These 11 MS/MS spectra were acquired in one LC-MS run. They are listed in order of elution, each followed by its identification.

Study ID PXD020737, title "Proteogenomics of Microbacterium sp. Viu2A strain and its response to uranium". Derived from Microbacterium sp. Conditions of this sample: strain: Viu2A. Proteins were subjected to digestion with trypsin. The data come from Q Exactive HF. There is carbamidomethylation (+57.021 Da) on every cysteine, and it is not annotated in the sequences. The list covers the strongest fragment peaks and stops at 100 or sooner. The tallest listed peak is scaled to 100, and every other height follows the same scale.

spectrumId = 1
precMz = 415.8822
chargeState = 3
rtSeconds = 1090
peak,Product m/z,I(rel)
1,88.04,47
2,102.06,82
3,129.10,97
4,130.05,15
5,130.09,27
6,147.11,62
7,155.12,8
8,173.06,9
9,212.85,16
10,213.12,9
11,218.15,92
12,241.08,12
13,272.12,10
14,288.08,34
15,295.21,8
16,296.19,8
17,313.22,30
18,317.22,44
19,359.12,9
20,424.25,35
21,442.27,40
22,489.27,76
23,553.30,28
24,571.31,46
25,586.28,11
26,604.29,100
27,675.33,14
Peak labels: y(1) +K (147.11) | y(2) +A (218.15) | y(3) +V (317.22) | y(5) +GD (489.27) | y(6) +D (604.29) | y(7) +A (675.33) | b(3) +KAL (313.22) | b(4) +E (442.27) | b(5) +E (571.31) | y(1)-H2O (129.10) | y(1)-NH3 (130.09) | y(6)-H2O (586.28) | b(3)-H2O (295.21) | b(3)-NH3 (296.19) | b(4)-H2O (424.25) | b(4)-NH3^2+ (213.12) | b(5)-H2O (553.30) | int. GDV (272.12) | int. DGD (288.08) | int. ADGD (359.12) | imm(D) (88.04) | imm(E) (102.06)
Sequences that fit:
  KALEEADGDVAK - 99%
Calculated monoisotopic mass: 1244.6248 Da
Share of listed intensity explained: 94%

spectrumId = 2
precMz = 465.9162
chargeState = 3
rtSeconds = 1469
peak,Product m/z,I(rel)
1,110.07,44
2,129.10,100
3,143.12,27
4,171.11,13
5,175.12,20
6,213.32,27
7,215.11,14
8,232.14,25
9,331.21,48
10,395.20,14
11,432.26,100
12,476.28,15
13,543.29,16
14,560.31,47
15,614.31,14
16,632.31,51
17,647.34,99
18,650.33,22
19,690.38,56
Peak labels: y(1) +R (175.12) | y(2) +G (232.14) | y(3) +V (331.21) | y(4) +T (432.26) | y(5) +Q (560.31) | y(6) +S (647.34) | b(2) +LG (171.11) | b(4) +HS (395.20) | b(7) +GPT (650.33) | y(2)-NH3 (215.11) | y(5)-NH3 (543.29) | b(7)-H2O (632.31) | a(2) (143.12) | imm(H) (110.07)
Sequences that fit:
  LGHSGPTVSQTVGR - 99%
Calculated monoisotopic mass: 1394.7266 Da
Share of listed intensity explained: 72%

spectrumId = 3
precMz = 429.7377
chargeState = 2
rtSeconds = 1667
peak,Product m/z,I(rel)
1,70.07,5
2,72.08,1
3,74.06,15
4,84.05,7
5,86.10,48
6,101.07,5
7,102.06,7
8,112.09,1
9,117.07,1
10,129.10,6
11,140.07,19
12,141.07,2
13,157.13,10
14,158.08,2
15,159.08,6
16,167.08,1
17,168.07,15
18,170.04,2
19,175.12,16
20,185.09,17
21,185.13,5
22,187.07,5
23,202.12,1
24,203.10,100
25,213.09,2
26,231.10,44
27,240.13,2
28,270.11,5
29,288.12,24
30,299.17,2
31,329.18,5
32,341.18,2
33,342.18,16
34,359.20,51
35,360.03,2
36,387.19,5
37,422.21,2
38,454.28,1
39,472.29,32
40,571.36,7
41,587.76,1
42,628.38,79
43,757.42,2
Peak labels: y(1) +R (175.12) | y(3) +PS (359.20) | y(4) +I (472.29) | y(5) +V (571.36) | y(6) +G (628.38) | y(7) +E (757.42) | b(2) +TE (231.10) | b(3) +G (288.12) | b(4) +V (387.19) | y(3)-NH3 (342.18) | y(4)-H2O (454.28) | b(2)-H2O (213.09) | b(3)-H2O (270.11) | a(1) (74.06) | a(2) (203.10) | int. EG-CO (159.08) | int. PS-H2O (167.08) | int. PS (185.09) | int. EG (187.07) | imm(P) (70.07) | imm(V) (72.08) | imm(E-H2O) (84.05) | imm(L/I) (86.10) | imm(E) (102.06) | imm(R-NH3) (112.09)
Sequences that fit:
  TEGVIPSR - 99%
Calculated monoisotopic mass: 857.4607 Da
Share of listed intensity explained: 86%

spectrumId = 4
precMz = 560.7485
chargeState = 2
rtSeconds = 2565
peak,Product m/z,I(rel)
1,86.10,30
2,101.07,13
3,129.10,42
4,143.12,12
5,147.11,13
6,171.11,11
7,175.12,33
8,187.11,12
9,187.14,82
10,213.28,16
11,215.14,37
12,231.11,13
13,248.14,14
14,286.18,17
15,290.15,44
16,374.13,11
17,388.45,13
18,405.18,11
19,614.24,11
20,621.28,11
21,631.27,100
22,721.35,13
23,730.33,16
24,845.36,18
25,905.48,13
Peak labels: y(1) +R (175.12) | y(2) +D (290.15) | y(5) +PED (631.27) | y(7) +DV (845.36) | y(5)-NH3 (614.24) | b(3)-NH3 (374.13) | a(1) (101.07) | a(2) (248.14)
Sequences that fit:
  QFDVPEDDR - 99%
Calculated monoisotopic mass: 1119.4833 Da
Share of listed intensity explained: 40%

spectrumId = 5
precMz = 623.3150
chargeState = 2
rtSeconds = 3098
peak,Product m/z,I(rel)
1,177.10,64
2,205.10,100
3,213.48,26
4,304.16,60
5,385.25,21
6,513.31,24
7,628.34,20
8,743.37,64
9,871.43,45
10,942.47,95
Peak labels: y(3) +PLR (385.25) | y(5) +GA (513.31) | y(6) +D (628.34) | y(7) +D (743.37) | y(8) +Q (871.43) | y(9) +A (942.47) | b(2) +GF (205.10) | b(3) +V (304.16) | a(2) (177.10)
Sequences that fit:
  GFVAQDDGAPLR - 99%
Calculated monoisotopic mass: 1244.6149 Da
Share of listed intensity explained: 95%

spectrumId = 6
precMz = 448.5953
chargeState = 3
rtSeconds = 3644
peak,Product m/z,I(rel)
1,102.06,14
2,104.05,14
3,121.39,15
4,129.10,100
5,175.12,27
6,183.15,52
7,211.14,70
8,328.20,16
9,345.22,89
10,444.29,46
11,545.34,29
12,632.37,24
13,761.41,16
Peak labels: y(1) +R (175.12) | y(3) +GI (345.22) | y(4) +V (444.29) | y(5) +T (545.34) | y(6) +S (632.37) | y(7) +E (761.41) | y(3)-NH3 (328.20) | int. PI-CO (183.15) | int. PI (211.14) | imm(E) (102.06) | imm(M) (104.05)
Sequences that fit:
  MKPIIESTVGIR - 98%
Calculated monoisotopic mass: 1342.7643 Da
Share of listed intensity explained: 78%

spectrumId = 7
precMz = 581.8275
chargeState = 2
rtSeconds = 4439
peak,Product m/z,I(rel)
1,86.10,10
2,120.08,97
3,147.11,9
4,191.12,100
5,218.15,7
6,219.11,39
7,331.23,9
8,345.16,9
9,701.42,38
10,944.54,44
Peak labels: y(1) +K (147.11) | y(2) +A (218.15) | y(3) +L (331.23) | y(7) (701.42) | y(10) +GSV (944.54) | b(2) +AF (219.11) | b(4)-H2O (345.16) | a(2) (191.12) | imm(L/I) (86.10) | imm(F) (120.08)
Sequences that fit:
  AFGSVGEAILAK - 90%
Calculated monoisotopic mass: 1161.6394 Da
Share of listed intensity explained: 100%

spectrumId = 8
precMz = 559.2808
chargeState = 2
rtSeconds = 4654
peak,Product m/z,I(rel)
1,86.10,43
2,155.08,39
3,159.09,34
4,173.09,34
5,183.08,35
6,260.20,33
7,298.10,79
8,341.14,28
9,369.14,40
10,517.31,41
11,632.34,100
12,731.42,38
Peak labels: y(2) +LK (260.20) | y(4) +AW (517.31) | y(5) +D (632.34) | y(6) +V (731.42) | b(2)-H2O (183.08) | b(3)-H2O (298.10) | b(4)-H2O (369.14) | a(2) (173.09) | imm(L/I) (86.10) | imm(W) (159.09)
Sequences that fit:
  EADAVDAWLK - 90%
Calculated monoisotopic mass: 1116.5451 Da
Share of listed intensity explained: 88%

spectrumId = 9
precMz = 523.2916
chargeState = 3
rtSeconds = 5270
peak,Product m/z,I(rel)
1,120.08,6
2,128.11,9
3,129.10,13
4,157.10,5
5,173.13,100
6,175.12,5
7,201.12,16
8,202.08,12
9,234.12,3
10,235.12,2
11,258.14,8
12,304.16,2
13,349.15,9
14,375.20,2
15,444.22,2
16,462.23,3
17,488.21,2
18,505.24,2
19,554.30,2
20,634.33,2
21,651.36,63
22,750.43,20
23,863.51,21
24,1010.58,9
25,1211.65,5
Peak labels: y(1) +R (175.12) | y(2) +E (304.16) | y(5) +PHL (651.36) | y(6) +V (750.43) | y(7) +L (863.51) | y(8) +F (1010.58) | y(10) +SN (1211.65) | b(2) +SI (201.12) | b(3) +G (258.14) | y(5)-NH3 (634.33) | a(2) (173.13) | int. GV-CO (129.10) | int. GV (157.10) | int. SN (202.08) | int. PH (235.12) | int. SNF (349.15) | int. NFL (375.20) | int. SNFL (462.23) | imm(F) (120.08)
Sequences that fit:
  SIGVSNFLVPHLER - 99%
Calculated monoisotopic mass: 1566.8518 Da
Share of listed intensity explained: 94%

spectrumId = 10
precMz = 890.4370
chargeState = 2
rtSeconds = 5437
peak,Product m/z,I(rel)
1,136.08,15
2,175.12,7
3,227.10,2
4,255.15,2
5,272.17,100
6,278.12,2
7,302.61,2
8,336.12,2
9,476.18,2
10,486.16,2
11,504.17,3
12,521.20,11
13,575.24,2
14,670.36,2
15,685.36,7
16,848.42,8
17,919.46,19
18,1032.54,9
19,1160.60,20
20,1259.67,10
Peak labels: y(1) +R (175.12) | y(2) +P (272.17) | y(6) (685.36) | y(7) +Y (848.42) | y(8) +A (919.46) | y(9) +I (1032.54) | y(10) +Q (1160.60) | y(11) +V (1259.67) | b(3) +DGY (336.12) | b(5) +NA (521.20) | y(2)-NH3 (255.15) | b(5)-NH3 (504.17) | int. YN (278.12) | imm(Y) (136.08)
Sequences that fit:
  DGYNAVQIAYGQIDPR - 99%
Calculated monoisotopic mass: 1778.8588 Da
Share of listed intensity explained: 94%

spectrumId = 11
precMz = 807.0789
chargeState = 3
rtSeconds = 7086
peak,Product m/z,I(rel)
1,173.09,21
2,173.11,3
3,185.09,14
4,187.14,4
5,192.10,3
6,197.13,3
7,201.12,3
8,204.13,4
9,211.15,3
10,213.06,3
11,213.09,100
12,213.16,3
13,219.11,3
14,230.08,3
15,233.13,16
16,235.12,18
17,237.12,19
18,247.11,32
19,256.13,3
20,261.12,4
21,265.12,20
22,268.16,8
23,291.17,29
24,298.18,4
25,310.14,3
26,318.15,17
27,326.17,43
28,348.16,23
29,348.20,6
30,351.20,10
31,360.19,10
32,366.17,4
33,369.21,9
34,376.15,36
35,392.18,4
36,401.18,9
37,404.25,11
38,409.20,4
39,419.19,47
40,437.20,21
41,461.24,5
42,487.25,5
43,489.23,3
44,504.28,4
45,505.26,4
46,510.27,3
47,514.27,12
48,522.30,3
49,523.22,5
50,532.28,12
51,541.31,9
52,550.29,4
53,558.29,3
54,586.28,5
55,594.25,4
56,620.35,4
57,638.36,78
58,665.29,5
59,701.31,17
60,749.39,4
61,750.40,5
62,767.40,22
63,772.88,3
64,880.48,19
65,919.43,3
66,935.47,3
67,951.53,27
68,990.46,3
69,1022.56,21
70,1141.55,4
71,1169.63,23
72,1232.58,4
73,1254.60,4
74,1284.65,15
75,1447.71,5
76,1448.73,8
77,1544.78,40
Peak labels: y(2) +GK (204.13) | y(3) +S (291.17) | y(4) +I (404.25) | y(5) +H (541.31) | y(6) +P (638.36) | y(7) +E (767.40) | y(8) +L (880.48) | y(9) +A (951.53) | y(10) +A (1022.56) | y(11) +F (1169.63) | y(12) +D (1284.65) | y(13) +Y (1447.71) | y(14) +P (1544.78) | y(14)^2+ (772.88) | y(17)^2+ +PDL (935.47) | b(2) +AT (173.09) | b(4) +YT (437.20) | b(5) +L (550.29) | y(6)-H2O (620.35) | y(7)-H2O (749.39) | b(3)-H2O (318.15) | b(4)-H2O (419.19) | b(5)-H2O (532.28) | b(11)-H2O (1232.58) | int. PD-CO (185.09) | int. IS (201.12) | int. LP (211.15) | int. PD (213.09) | int. FA (219.11) | int. PY-CO (233.13) | int. PH (235.12) | int. TY-CO (237.12) | int. TY-H2O (247.11) | int. PY (261.12) | int. TY (265.12) | int. LPD (326.17) | int. PYD (376.15) | int. DLPY (489.23) | int. PYDF (523.22) | int. PDLPY (586.28) | int. PYDFA (594.25) | int. PYDFAA (665.29) | y(13) iso1 (1448.73)
Sequences that fit:
  ATYTLPDLPYDFAALEPHISGK - 99%
Calculated monoisotopic mass: 2418.2107 Da
Share of listed intensity explained: 80%